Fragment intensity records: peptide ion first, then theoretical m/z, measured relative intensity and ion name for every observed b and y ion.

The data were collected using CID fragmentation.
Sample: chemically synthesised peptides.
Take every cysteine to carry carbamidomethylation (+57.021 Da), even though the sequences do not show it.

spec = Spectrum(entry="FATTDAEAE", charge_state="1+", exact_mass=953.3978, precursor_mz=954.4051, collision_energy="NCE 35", peakList={348.14: (1, "y3"), 419.18: (4, "y4"), 534.20: (8, "y5"), 536.24: (15, "b5"), 607.27: (17, "b6"), 635.25: (10, "y6"), 736.30: (90, "y7"), 807.34: (100, "y8")})

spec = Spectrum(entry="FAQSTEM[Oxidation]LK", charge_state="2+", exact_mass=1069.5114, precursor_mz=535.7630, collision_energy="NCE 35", peakList={219.11: (23, "b2"), 260.20: (11, "y2"), 319.16: (4, "y5++"), 347.17: (31, "b3"), 407.23: (14, "y3"), 426.71: (94, "y7++"), 434.20: (12, "b4"), 462.23: (11, "y8++"), 637.32: (33, "y5"), 664.29: (3, "b6"), 724.35: (100, "y6"), 811.33: (14, "b7"), 852.41: (51, "y7"), 923.45: (12, "y8"), 924.41: (13, "b8")})

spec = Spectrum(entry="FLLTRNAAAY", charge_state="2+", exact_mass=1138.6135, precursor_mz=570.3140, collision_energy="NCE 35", peakList={182.08: (23, "y1"), 253.12: (37, "y2"), 261.16: (19, "b2"), 324.16: (5, "y3"), 374.24: (6, "b3"), 395.19: (2, "y4"), 408.74: (3, "b7++"), 440.24: (8, "y8++"), 444.26: (22, "b8++"), 475.29: (3, "b4"), 479.78: (100, "b9++"), 496.78: (3, "y9++"), 509.24: (3, "y5"), 631.39: (9, "b5"), 665.34: (8, "y6"), 745.44: (4, "b6"), 766.38: (27, "y7"), 816.47: (25, "b7"), 879.47: (56, "y8"), 887.51: (92, "b8"), 958.55: (73, "b9")})

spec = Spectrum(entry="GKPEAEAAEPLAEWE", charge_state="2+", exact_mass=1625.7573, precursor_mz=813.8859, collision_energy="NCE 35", peakList={334.14: (24, "y2"), 412.22: (2, "b4"), 463.18: (4, "y3"), 483.26: (4, "b5"), 534.22: (6, "y4"), 547.28: (1, "b11++"), 582.80: (2, "b12++"), 612.30: (13, "b6"), 647.30: (10, "y5"), 683.34: (17, "b7"), 740.36: (47, "b14++"), 744.36: (100, "y6"), 754.37: (26, "b8"), 785.38: (3, "y14++"), 873.40: (18, "y7"), 883.42: (98, "b9"), 944.44: (6, "y8"), 980.47: (3, "b10"), 1015.47: (9, "y9"), 1093.55: (24, "b11"), 1144.52: (4, "y10"), 1164.59: (36, "b12"), 1215.55: (2, "y11"), 1293.63: (70, "b13"), 1441.65: (17, "y13"), 1479.71: (1, "b14")})

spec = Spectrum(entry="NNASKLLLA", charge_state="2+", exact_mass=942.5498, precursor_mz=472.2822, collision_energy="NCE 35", peakList={203.14: (13, "y2"), 229.09: (16, "b2"), 279.20: (2, "y5++"), 300.13: (18, "b3"), 316.22: (5, "y3"), 322.72: (1, "y6++"), 358.24: (2, "y7++"), 371.22: (6, "b7++"), 387.16: (9, "b4"), 415.26: (7, "y8++"), 427.76: (100, "b8++"), 429.31: (5, "y4"), 515.26: (2, "b5"), 557.40: (3, "y5"), 628.34: (4, "b6"), 644.43: (29, "y6"), 715.47: (30, "y7"), 741.43: (22, "b7"), 829.51: (1, "y8"), 854.51: (5, "b8")})

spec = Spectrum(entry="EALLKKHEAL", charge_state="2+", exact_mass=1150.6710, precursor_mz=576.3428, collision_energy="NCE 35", peakList={201.09: (22, "b2"), 314.17: (39, "b3"), 363.22: (11, "y6++"), 410.76: (11, "b7++"), 419.76: (11, "y7++"), 427.26: (11, "b4"), 469.24: (50, "y4"), 475.28: (44, "b8++"), 476.30: (44, "y8++"), 510.80: (100, "b9++"), 511.82: (56, "y9++"), 597.34: (39, "y5"), 683.45: (39, "b6"), 725.43: (50, "y6"), 820.50: (11, "b7"), 838.51: (33, "y7")})

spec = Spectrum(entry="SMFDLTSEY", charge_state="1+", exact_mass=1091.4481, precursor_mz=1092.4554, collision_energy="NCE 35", peakList={481.18: (4, "b4"), 499.20: (6, "y4"), 594.26: (17, "b5"), 612.29: (6, "y5"), 695.31: (33, "b6"), 727.31: (5, "y6"), 782.34: (19, "b7"), 874.38: (12, "y7"), 911.38: (100, "b8")})

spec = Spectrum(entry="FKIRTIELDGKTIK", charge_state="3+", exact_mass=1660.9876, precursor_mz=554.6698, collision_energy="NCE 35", peakList={260.20: (1, "y2"), 273.68: (3, "y5++"), 276.17: (5, "b2"), 331.20: (2, "y6++"), 361.24: (3, "y3"), 380.25: (8, "b6++"), 387.74: (5, "y7++"), 389.25: (2, "b3"), 444.77: (13, "b7++"), 452.26: (3, "y8++"), 489.34: (1, "y4"), 501.31: (15, "b8++"), 508.80: (2, "y9++"), 545.36: (12, "b4"), 546.36: (11, "y5"), 558.82: (2, "b9++"), 559.33: (1, "y10++"), 587.33: (2, "b10++"), 637.38: (11, "y11++"), 646.40: (3, "b5"), 651.38: (10, "b11++"), 661.39: (20, "y6"), 693.92: (100, "y12++"), 701.91: (4, "b12++"), 757.97: (8, "y13++"), 758.45: (30, "b13++"), 759.49: (10, "b6"), 774.47: (11, "y7"), 888.53: (7, "b7"), 903.51: (6, "y8"), 1001.61: (1, "b8"), 1116.64: (2, "b9"), 1117.65: (2, "y10")})

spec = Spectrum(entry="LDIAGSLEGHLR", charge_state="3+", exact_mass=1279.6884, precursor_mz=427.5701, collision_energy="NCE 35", peakList={229.12: (11, "b2"), 342.20: (4, "b3"), 362.71: (2, "y6++"), 406.22: (1, "y7++"), 413.24: (3, "b4"), 434.74: (21, "y8++"), 470.26: (43, "b5"), 482.28: (3, "y4"), 526.80: (100, "y10++"), 584.31: (16, "y11++"), 611.33: (2, "y5")})

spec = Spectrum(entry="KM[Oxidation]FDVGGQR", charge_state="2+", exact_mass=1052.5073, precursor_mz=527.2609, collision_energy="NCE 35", peakList={258.65: (11, "y5++"), 276.14: (11, "b2"), 360.20: (5, "y3"), 417.22: (42, "y4"), 463.21: (26, "y8++"), 516.29: (95, "y5"), 538.23: (37, "b4"), 631.32: (26, "y6"), 637.30: (11, "b5"), 778.38: (89, "y7"), 925.42: (100, "y8")})

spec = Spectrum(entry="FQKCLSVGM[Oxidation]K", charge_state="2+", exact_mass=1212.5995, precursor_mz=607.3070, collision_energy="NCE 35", peakList={276.13: (50, "b2"), 351.17: (23, "y3"), 404.23: (5, "b3"), 450.24: (14, "y4"), 469.74: (64, "y8++"), 533.77: (9, "y9++"), 534.25: (5, "b9++"), 537.27: (32, "y5"), 564.26: (18, "b4"), 650.35: (27, "y6"), 677.34: (18, "b5"), 764.38: (9, "b6"), 810.38: (95, "y7"), 863.44: (18, "b7"), 920.47: (9, "b8"), 938.48: (100, "y8"), 1067.50: (5, "b9")})

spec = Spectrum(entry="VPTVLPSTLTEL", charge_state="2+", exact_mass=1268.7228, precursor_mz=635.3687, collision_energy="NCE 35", peakList={261.14: (6, "y2"), 362.19: (18, "y3"), 397.24: (8, "b4"), 475.28: (8, "y4"), 510.33: (98, "b5"), 576.32: (8, "y5"), 607.38: (40, "b6"), 663.36: (2, "y6"), 694.41: (8, "b7"), 760.41: (100, "y7"), 795.46: (10, "b8"), 873.49: (14, "y8"), 908.55: (44, "b9"), 1009.59: (38, "b10"), 1138.64: (32, "b11")})

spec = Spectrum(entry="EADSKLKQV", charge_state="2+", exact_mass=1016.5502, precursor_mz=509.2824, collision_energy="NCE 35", peakList={246.14: (23, "y2"), 351.73: (38, "y6++"), 374.24: (23, "y3"), 386.71: (8, "b7++"), 409.24: (31, "y7++"), 444.76: (31, "y8++"), 450.74: (100, "b8++"), 487.32: (31, "y4"), 615.42: (8, "y5"), 644.33: (15, "b6"), 702.45: (23, "y6"), 772.42: (46, "b7"), 817.48: (23, "y7")})